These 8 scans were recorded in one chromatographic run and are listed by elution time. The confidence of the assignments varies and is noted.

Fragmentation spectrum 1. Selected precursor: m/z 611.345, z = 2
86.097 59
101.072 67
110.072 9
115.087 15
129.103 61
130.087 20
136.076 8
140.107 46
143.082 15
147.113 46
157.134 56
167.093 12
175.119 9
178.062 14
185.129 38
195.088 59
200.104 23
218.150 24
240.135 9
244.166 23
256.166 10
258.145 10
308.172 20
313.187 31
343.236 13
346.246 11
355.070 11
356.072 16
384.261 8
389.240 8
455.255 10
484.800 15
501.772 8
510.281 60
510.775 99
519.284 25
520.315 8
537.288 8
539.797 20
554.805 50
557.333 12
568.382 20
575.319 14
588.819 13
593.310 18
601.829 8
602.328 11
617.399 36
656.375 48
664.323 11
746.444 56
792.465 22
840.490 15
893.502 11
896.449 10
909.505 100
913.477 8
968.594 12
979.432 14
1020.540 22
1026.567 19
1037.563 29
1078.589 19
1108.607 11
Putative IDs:
#1 LAQYESK(prop)KAK, 80%
#2 LAQYESKK(prop)AK, 10%
Protein match: Elongation factor 1-beta (EEF1B2, P24534); Protein's organism: Homo sapiens
Fragment annotation for the first candidate:
147.113 → y1
218.150 → y2
346.246 → y3
617.399 → y5
746.444 → y6
909.505 → y7
455.255 → y7++
1037.563 → y8
519.284 → y8++
1108.607 → y9
554.805 → y9++
185.129 → b2
313.187 → b3
129.103 → y1-H2O
130.087 → y1-NH3
1020.540 → y8-NH3
510.281 → y8-H2O++
510.775 → y8-NH3++
157.134 → a2
200.104 → AQ internal
384.261 → K(prop)KA internal
86.097 → imm. L/I
101.072 → imm. Q
136.076 → imm. Y

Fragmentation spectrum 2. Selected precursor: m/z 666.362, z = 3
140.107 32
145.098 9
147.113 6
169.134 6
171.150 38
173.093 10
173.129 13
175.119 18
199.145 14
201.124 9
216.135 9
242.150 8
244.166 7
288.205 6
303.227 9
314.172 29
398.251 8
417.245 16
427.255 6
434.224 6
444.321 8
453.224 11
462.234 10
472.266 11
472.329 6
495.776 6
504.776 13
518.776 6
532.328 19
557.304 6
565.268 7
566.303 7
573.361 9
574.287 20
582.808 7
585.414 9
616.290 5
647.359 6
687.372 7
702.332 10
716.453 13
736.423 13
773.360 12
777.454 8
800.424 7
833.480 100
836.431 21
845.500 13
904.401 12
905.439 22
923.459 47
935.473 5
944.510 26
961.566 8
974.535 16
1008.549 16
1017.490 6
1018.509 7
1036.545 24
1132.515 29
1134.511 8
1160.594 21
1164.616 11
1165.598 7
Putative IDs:
#1 IQRPPEDSIQPYEK(prop)IK, 85%
Bonds covered: 10 of 15; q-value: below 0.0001; Protein match: UTP--glucose-1-phosphate uridylyltransferase (UGP2, Q16851); Protein's organism: Homo sapiens
Fragment annotation:
147.113 → y1
444.321 → y3
573.361 → y4
736.423 → y5
833.480 → y6
417.245 → y6++
800.424 → y13++
242.150 → b2
398.251 → b3
836.431 → b7
923.459 → b8
462.234 → b8++
1036.545 → b9
518.776 → b9++
1164.616 → b10
582.808 → b10++
944.510 → y7-NH3
472.266 → y7-H2O++
905.439 → b8-H2O
453.224 → b8-H2O++
574.287 → b10-NH3++
1008.549 → a9
173.129 → SI-CO internal
201.124 → SI internal
314.172 → EK(prop) internal
427.255 → EK(prop)I internal
687.372 → PYEK(prop)I internal

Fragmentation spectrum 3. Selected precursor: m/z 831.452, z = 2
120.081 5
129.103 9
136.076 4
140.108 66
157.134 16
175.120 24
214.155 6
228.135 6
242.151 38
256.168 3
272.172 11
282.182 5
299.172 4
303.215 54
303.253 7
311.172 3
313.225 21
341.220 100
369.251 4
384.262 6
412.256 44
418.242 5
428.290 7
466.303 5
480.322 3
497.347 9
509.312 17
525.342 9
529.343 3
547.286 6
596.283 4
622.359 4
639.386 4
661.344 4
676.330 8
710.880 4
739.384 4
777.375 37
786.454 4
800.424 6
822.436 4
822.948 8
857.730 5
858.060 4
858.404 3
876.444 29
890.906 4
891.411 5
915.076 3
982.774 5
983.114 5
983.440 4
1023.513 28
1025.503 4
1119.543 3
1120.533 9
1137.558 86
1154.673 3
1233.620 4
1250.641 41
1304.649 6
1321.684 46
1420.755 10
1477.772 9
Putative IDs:
#1 K(prop)GVAINFVTEEDKR, 90%
Bonds covered: 13 of 13; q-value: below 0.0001; Protein match: Eukaryotic initiation factor 4A-II (EIF4A2, Q14240); Protein's organism: Homo sapiens
Fragment annotation:
175.120 → y1
303.215 → y2
418.242 → y3
547.286 → y4
676.330 → y5
777.375 → y6
876.444 → y7
1023.513 → y8
1137.558 → y9
1250.641 → y10
1321.684 → y11
661.344 → y11++
1420.755 → y12
710.880 → y12++
1477.772 → y13
739.384 → y13++
242.151 → b2
341.220 → b3
412.256 → b4
525.342 → b5
639.386 → b6
786.454 → b7
1119.543 → y9-H2O
1120.533 → y9-NH3
1233.620 → y10-NH3
1304.649 → y11-NH3
622.359 → b6-NH3
157.134 → a1
214.155 → a2
313.225 → a3
384.262 → a4
497.347 → a5
228.135 → IN internal
299.172 → AIN internal
120.081 → imm. F

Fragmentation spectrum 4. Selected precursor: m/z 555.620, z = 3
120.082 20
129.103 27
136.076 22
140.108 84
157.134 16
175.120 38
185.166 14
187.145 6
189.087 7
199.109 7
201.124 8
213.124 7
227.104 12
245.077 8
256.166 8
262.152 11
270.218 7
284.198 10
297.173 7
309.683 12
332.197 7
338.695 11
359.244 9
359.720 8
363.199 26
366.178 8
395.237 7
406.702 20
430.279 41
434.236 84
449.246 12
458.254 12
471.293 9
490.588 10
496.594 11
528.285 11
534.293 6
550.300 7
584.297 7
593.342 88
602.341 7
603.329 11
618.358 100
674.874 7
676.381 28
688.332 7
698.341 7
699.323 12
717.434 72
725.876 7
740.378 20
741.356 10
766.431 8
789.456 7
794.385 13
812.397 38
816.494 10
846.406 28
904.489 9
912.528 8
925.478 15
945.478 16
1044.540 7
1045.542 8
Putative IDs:
#1 LDHK(prop)FDLM(ox)YAK(prop)R, 90%
Bonds covered: 8 of 11; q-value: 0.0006
Fragment annotation:
175.120 → y1
359.244 → y2
430.279 → y3
593.342 → y4
297.173 → y4++
740.378 → y5
366.178 → b3
550.300 → b4
812.397 → b6
406.702 → b6++
925.478 → b7
676.381 → y5-CH4SO
904.489 → y7-CH4SO
794.385 → b6-H2O
201.124 → a2
534.293 → p-CH4SO+++
120.082 → imm. F
136.076 → imm. Y

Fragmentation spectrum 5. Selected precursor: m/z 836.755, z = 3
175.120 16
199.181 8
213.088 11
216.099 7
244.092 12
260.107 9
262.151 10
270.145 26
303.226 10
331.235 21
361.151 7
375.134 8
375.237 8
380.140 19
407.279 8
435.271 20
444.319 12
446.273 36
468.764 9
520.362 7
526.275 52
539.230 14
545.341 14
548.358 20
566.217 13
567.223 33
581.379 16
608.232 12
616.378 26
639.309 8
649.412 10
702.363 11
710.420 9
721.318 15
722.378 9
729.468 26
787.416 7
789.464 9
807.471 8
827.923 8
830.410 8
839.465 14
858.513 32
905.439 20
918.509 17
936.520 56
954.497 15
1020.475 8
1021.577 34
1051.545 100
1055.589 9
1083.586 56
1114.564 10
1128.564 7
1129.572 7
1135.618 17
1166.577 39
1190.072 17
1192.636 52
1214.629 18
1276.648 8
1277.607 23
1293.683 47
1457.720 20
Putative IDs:
#1 ILAHLTGTEFMQDPDEEHLK(prop)K, 90%
Bonds covered: 15 of 20; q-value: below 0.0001; Protein match: PDZ and LIM domain protein 7 (PDLIM7, Q9NR12); Protein's organism: Homo sapiens
Fragment annotation:
331.235 → y2
444.319 → y3
581.379 → y4
710.420 → y5
839.465 → y6
954.497 → y7
1051.545 → y8
526.275 → y8++
1166.577 → y9
435.271 → b4
548.358 → b5
649.412 → b6
807.471 → b8
936.520 → b9
468.764 → b9++
1083.586 → b10
1214.629 → b11
1457.720 → b13
1277.607 → y10-NH3
639.309 → y10-NH3++
789.464 → b8-H2O
918.509 → b9-H2O
199.181 → a2
407.279 → a4
520.362 → a5
1055.589 → a10
213.088 → DP internal
216.099 → QD-CO internal
244.092 → QD internal
260.107 → MQ internal
375.134 → MQD internal
608.232 → PDEEH internal
721.318 → PDEEHL internal

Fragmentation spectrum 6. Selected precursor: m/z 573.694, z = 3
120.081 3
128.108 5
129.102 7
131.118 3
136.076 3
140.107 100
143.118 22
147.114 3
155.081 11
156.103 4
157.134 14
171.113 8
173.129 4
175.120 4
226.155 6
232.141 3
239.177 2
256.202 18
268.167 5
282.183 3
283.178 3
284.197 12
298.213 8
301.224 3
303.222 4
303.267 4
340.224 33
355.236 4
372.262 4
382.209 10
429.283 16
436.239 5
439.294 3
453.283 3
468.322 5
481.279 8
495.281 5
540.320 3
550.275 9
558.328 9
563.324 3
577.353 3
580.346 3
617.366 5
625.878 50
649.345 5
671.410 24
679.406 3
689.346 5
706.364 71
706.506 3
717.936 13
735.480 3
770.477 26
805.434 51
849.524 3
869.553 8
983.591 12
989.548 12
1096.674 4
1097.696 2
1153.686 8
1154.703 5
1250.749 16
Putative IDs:
#1 GLLK(prop)PGLNVVLEGPKK isolated at M+1, 90%
Bonds covered: 13 of 15; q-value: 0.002; Protein match: Probable rRNA-processing protein EBP2 (EBNA1BP2, Q99848); Protein's organism: Homo sapiens
Fragment annotation:
147.114 → y1
372.262 → y3
429.283 → y4
558.328 → y5
671.410 → y6
770.477 → y7
869.553 → y8
983.591 → y9
1096.674 → y10
1153.686 → y11
577.353 → y11++
1250.749 → y12
625.878 → y12++
717.936 → y13++
171.113 → b2
284.197 → b3
468.322 → b4
735.480 → b7
849.524 → b8
129.102 → y1-H2O
355.236 → y3-NH3
540.320 → y5-H2O
617.366 → y12-NH3++
143.118 → a2
256.202 → a3
268.167 → PGL internal
283.178 → GPK internal
382.209 → PGLN internal
481.279 → PGLNV internal
580.346 → PGLNVV internal

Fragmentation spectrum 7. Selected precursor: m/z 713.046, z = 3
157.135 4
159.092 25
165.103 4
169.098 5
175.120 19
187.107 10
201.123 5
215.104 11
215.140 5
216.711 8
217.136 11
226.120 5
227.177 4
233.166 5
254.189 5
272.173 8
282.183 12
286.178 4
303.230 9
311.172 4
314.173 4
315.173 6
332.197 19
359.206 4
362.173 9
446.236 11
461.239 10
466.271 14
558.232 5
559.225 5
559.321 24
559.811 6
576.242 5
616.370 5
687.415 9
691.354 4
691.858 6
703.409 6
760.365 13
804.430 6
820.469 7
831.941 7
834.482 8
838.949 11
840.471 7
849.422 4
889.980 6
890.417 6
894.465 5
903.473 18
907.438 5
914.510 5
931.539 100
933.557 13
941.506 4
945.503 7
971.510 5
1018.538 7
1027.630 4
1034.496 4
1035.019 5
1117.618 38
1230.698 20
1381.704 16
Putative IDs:
#1 FK(prop)EANNFLWPFKLSSPR, 85%
Bonds covered: 13 of 16; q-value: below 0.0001; Protein match: Large ribosomal subunit protein uL30 (RPL7, P18124); Protein's organism: Homo sapiens
Fragment annotation:
175.120 → y1
272.173 → y2
359.206 → y3
446.236 → y4
559.321 → y5
687.415 → y6
834.482 → y7
931.539 → y8
466.271 → y8++
1117.618 → y9
1230.698 → y10
838.949 → y14++
903.473 → y15++
332.197 → b2
461.239 → b3
760.365 → b6
907.438 → b7
914.510 → y8-NH3
894.465 → y15-H2O++
315.173 → b2-NH3
890.417 → b7-NH3
201.123 → LS internal
286.178 → K(prop)E-CO internal
314.173 → K(prop)E internal
159.092 → imm. W

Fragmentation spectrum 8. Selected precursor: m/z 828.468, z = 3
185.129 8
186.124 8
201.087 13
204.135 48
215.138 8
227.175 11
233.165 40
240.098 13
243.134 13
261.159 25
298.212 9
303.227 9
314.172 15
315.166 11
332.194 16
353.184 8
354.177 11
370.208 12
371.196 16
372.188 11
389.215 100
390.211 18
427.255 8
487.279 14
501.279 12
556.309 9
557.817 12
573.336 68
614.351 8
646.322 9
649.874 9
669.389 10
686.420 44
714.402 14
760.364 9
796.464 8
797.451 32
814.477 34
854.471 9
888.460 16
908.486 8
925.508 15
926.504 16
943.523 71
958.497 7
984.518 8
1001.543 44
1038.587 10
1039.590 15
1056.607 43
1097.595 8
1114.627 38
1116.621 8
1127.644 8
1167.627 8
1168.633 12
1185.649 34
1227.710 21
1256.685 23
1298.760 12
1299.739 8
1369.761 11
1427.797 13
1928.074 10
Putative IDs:
#1 FLEQQNKILLAELEQLK(prop)GQGK, 90%
Bonds covered: 16 of 20; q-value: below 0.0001; Protein match: Vimentin (VIM, P08670); Protein's organism: Homo sapiens
Fragment annotation:
204.135 → y2
332.194 → y3
389.215 → y4
573.336 → y5
686.420 → y6
814.477 → y7
943.523 → y8
1056.607 → y9
1185.649 → y10
1256.685 → y11
1369.761 → y12
261.159 → b2
646.322 → b5
760.364 → b6
888.460 → b7
1001.543 → b8
501.279 → b8++
1114.627 → b9
557.817 → b9++
1227.710 → b10
1298.760 → b11
649.874 → b11++
1427.797 → b12
714.402 → b12++
186.124 → y2-H2O
315.166 → y3-NH3
556.309 → y5-NH3
669.389 → y6-NH3
797.451 → y7-NH3
925.508 → y8-H2O
926.504 → y8-NH3
1038.587 → y9-H2O
1039.590 → y9-NH3
1167.627 → y10-H2O
1168.633 → y10-NH3
372.188 → b3-H2O
984.518 → b8-NH3
1097.595 → b9-NH3
233.165 → a2
185.129 → LA internal
201.087 → AE internal
215.138 → LE-CO internal
227.175 → IL internal
243.134 → LE internal
298.212 → LK(prop) internal
314.172 → LAE internal
353.184 → LEQ-H2O internal
370.208 → K(prop)GQ internal
371.196 → LEQ internal
427.255 → LLAE internal

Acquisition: The biological material was derived from Homo sapiens. The study asks how pediatric glioma histone H3.3 mutations (K27M, G34R, G34V) affect histone modifications alongside aberrant DNA repair. U2OS cells expressing SNAP-tagged wild-type or mutant H3.3 were extracted, and histone bands were profiled for post-translational modifications by label-free LC-MS/MS, with solvent blanks included. Conditions of this sample: strain: U2OS; material: cells (histone gel bands from total extract). The enzyme used for digestion was trypsin. Instrument: Q Exactive HF (fragmentation by HCD).